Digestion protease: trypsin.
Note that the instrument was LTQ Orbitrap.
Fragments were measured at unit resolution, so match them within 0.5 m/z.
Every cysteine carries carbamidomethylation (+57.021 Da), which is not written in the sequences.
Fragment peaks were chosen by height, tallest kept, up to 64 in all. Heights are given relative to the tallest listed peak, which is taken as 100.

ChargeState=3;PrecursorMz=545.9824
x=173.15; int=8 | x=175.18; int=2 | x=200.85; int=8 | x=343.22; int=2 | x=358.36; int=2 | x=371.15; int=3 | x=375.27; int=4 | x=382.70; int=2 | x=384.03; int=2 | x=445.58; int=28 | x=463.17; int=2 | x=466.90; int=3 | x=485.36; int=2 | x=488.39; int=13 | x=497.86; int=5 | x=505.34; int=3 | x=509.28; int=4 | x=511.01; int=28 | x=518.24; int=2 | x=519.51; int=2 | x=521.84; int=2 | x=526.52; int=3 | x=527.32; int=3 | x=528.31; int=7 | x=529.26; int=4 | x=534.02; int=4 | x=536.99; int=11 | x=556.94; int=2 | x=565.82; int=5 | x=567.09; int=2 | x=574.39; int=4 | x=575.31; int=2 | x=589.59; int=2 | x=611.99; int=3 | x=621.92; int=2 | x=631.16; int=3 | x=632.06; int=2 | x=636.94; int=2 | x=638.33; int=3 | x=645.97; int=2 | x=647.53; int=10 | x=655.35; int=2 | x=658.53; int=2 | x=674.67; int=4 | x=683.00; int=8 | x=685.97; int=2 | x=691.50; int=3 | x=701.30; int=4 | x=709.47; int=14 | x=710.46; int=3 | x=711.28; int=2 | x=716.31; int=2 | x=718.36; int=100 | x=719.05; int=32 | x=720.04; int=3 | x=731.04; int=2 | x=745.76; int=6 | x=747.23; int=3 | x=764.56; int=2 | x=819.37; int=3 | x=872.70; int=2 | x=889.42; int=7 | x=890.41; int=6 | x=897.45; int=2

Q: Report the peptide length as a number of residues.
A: 17 amino acid residues.

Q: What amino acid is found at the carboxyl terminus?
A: Residue: arginine (R).

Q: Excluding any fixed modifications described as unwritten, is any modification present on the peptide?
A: No reportable modification.

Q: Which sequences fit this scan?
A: TVAAAAAHAPSSILSIR (0.99)

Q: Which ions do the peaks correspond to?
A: 175.18 [y1], 375.27 [y3], 488.39 [y4], 611.99 [y12++], 647.53 [y13++], 683.00 [y14++], 718.36 [y15++], 343.22 [b4], 382.70 [b9++], 709.47 [y15-H2O++], 173.15 [a2]

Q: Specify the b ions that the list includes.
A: b4 and b9.